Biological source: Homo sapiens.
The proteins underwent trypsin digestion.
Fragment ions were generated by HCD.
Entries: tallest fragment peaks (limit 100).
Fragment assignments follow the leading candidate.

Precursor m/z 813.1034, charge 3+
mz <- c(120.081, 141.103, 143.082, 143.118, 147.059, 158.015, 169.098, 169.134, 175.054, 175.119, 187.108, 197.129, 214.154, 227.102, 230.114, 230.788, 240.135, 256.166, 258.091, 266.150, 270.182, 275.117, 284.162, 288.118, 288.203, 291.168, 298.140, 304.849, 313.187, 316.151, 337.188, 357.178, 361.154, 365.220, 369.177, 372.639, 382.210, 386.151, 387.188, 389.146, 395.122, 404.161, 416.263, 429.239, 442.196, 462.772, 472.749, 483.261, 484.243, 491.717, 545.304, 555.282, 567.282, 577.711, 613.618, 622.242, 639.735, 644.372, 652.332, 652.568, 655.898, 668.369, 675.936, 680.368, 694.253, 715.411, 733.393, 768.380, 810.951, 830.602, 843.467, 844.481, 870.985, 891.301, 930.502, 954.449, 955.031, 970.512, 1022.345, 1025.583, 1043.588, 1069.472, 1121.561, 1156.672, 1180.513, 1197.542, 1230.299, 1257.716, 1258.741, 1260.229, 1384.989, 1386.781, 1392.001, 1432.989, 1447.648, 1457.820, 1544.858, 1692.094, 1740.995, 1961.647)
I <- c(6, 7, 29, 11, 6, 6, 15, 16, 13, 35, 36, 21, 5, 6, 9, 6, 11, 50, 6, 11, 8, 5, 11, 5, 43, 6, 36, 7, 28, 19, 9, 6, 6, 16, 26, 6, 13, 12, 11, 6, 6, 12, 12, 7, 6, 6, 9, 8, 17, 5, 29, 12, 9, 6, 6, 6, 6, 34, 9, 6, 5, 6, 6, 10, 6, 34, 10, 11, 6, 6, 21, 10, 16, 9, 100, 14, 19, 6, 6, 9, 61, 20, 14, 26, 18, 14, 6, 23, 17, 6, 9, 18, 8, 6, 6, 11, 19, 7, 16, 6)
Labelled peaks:
mz,ion
175.12,y1 +R
288.20,y2 +L
416.26,y3 +Q
545.30,y4 +E
644.37,y5 +V
715.41,y6 +A
843.47,y7 +Q
930.50,y8 +S
1043.59,y9 +L
1156.67,y10 +L
1257.72,y11 +T
870.99,y16++
955.03,y18++ +PA
143.08,b1 +[+43.0058]-V
256.17,b2 +L
313.19,b3 +G
1025.58,y9-H2O
382.21,b4-H2O
141.10,int PA-CO
169.10,int PA
169.13,int PV-CO
187.11,int VS
197.13,int PV
227.10,int EP
266.15,int PAP
284.16,int PVS
288.12,int SAE
298.14,int EPA
357.18,int VEQ
365.22,int PAPV
387.19,int LGSE
484.24,int PVSAE
Peptide candidates:
1) [+43.0058]-VLGSEPAPVSAETLLSQAVEQLR [secure, 99%]
Modified residues: carbamylation on the N-terminus | Formula: C105H177N29O37 | Share of listed intensity explained: 56% | Cleavages seen: 16 of 22 | Protein: Pleckstrin homology domain-containing family O member 2 (PLEKHO2, Q8TD55) | Position in protein: 430-452 | Protein's organism: Homo sapiens